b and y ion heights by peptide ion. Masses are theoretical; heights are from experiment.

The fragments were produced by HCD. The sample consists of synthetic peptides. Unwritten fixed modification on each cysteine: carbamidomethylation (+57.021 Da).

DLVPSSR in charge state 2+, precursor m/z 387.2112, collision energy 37
175.119 (19) "y1"
223.622 (12) "y4^2+"
229.118 (36) "b2"
262.151 (5) "y2"
349.183 (16) "y3"
446.236 (100) "y4"
545.304 (14) "y5"

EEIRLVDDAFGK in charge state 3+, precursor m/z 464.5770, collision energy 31
147.113 (26) "y1"
204.134 (36) "y2"
351.203 (56) "y3"
422.240 (34) "y4"
510.777 (29) "y9^2+"
528.278 (4) "b4"
537.267 (31) "y5"
567.319 (36) "y10^2+"
631.841 (10) "y11^2+"
641.362 (3) "b5"
652.294 (100) "y6"
751.362 (9) "y7"
970.484 (3) "b8"

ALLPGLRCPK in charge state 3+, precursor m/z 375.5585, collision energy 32
147.113 (3) "y1"
185.128 (13) "b2"
244.166 (4) "y2"
298.213 (1) "b3"
337.194 (1) "y5^2+"
365.705 (6) "y6^2+"
404.196 (2) "y3"
414.231 (100) "y7^2+"
470.773 (10) "y8^2+"
527.315 (1) "y9^2+"
560.297 (3) "y4"
673.381 (4) "y5"
730.403 (28) "y6"
827.456 (19) "y7"

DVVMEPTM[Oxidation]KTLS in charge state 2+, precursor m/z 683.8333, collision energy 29
106.050 (24) "y1"
215.103 (100) "b2"
219.134 (21) "y2"
314.171 (100) "b3"
397.210 (21) "y7^2+"
445.212 (22) "b4"
448.277 (9) "y4"
574.254 (20) "b5"
574.770 (6) "b10^2+"
595.312 (14) "y5"
631.312 (19) "b11^2+"
793.412 (75) "y7"
919.390 (7) "b8"
922.455 (17) "y8"
1053.495 (13) "y9"
1148.533 (20) "b10"

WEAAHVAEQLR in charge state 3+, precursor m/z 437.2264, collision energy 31
175.119 (19) "y1"
288.203 (6) "y2"
298.135 (3) "b5^2+"
308.674 (1) "y5^2+"
316.129 (4) "b2"
347.669 (1) "b6^2+"
358.208 (1) "y6^2+"
387.166 (1) "b3"
416.262 (16) "y3"
426.738 (52) "y7^2+"
447.709 (1) "b8^2+"
458.203 (1) "b4"
462.257 (18) "y8^2+"
497.775 (19) "y9^2+"
545.304 (28) "y4"
562.296 (36) "y10^2+"
568.280 (4) "b10^2+"
595.262 (4) "b5"
616.341 (100) "y5"
715.410 (48) "y6"
852.469 (7) "y7"
923.506 (2) "y8"
994.543 (1) "y9"

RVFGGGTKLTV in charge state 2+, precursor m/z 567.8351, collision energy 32
118.086 (4) "y1"
219.134 (43) "y2"
256.177 (4) "b2"
332.218 (4) "y3"
338.182 (2) "b7^2+"
402.230 (6) "b8^2+"
403.245 (5) "b3"
458.772 (99) "b9^2+"
460.267 (2) "b4"
509.296 (45) "b10^2+"
517.288 (7) "b5"
574.310 (20) "b6"
675.357 (100) "b7"
732.425 (1) "y8"
803.452 (93) "b8"
879.493 (1) "y9"
916.536 (27) "b9"

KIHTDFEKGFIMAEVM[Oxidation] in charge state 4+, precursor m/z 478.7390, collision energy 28
166.053 (100) "y1"
242.186 (2) "b2"
265.122 (15) "y2"
298.164 (3) "b5^2+"
379.245 (7) "b3"
480.293 (1) "b4"
483.252 (2) "b12^3+"
506.931 (7) "b13^3+"
549.945 (4) "b14^3+"
595.320 (3) "b5"
658.854 (23) "b11^2+"
724.374 (24) "b12^2+"
759.892 (29) "b13^2+"
824.414 (35) "b14^2+"
871.431 (4) "b7"
999.526 (2) "b8"

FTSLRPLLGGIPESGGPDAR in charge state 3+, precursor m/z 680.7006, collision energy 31
175.119 (6) "y1"
181.095 (1) "y3^2+"
229.622 (1) "y4^2+"
246.156 (47) "y2"
249.123 (5) "b2"
408.242 (1) "b7^2+"
443.207 (76) "y9^2+"
458.236 (4) "y4"
464.784 (1) "b8^2+"
493.295 (2) "b9^2+"
515.257 (6) "y5"
521.806 (8) "b10^2+"
572.279 (16) "y6"
578.348 (3) "b11^2+"
605.341 (6) "b5"
659.311 (61) "y7"
788.353 (23) "y8"
796.431 (1) "y16^2+"
815.477 (4) "b7"
885.406 (100) "y9"
896.489 (8) "y18^2+"
928.561 (3) "b8"
947.013 (1) "y19^2+"
985.583 (2) "b9"
1042.604 (62) "b10"
1112.533 (1) "y12"
1155.688 (41) "b11"